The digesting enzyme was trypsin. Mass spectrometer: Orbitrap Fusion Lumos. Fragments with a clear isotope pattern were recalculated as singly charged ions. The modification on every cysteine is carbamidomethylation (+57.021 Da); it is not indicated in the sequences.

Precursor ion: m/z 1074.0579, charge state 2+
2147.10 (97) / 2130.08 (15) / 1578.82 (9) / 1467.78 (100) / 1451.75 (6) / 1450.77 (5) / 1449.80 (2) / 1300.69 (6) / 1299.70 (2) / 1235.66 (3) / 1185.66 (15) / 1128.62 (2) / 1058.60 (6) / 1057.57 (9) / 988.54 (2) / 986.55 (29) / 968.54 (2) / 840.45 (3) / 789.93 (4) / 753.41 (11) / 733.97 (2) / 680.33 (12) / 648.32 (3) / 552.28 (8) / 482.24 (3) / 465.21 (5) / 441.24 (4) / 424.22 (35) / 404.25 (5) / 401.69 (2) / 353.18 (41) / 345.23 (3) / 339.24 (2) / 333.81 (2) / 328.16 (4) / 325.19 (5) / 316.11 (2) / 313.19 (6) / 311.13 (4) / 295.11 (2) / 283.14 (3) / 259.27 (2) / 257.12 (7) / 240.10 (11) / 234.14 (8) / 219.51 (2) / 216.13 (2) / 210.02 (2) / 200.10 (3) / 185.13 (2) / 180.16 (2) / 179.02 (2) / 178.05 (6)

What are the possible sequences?
[Gln->pyro-Glu]-QQLAQQPANGAAPLKEDAVSK
Estimated confidence: high

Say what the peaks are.
int. LA 185.13 | int. AQ 200.10 | y2-H2O 216.13 | y2 234.14 | b2 240.10 | int. QQ 257.12 | int. PAN 283.14 | int. QLA 313.19 | int. EDA 316.11 | a3 325.19 | int. AQQ 328.16 | int. PLK 339.24 | b3 353.18 | y4 404.25 | b4 424.22 | int. QLAQ 441.24 | int. PANGAA 482.24 | b5 552.28 | y6 648.32 | b6 680.33 | y9-H2O 968.54 | y9 986.55 | y10 1057.57 | y11 1128.62 | y12 1185.66 | y13 1299.70 | y15-NH3 1450.77 | y15 1467.78 | y16-NH3 1578.82 | parent 2147.10

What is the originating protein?
28S rRNA (cytosine-C(5))-methyltransferase (Nop2, Q922K7), residues 739 to 759.

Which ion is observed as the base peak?
m/z 1467.78 is y15: the last 15 residues (PANGAAPLKEDAVSK), charge 1+.

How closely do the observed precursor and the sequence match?
The calculated m/z comes out at 1074.0582, for an error of -0.3 ppm.

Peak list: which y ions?
y2, y4, y6, y9, y10, y11, y12, y13 and y15.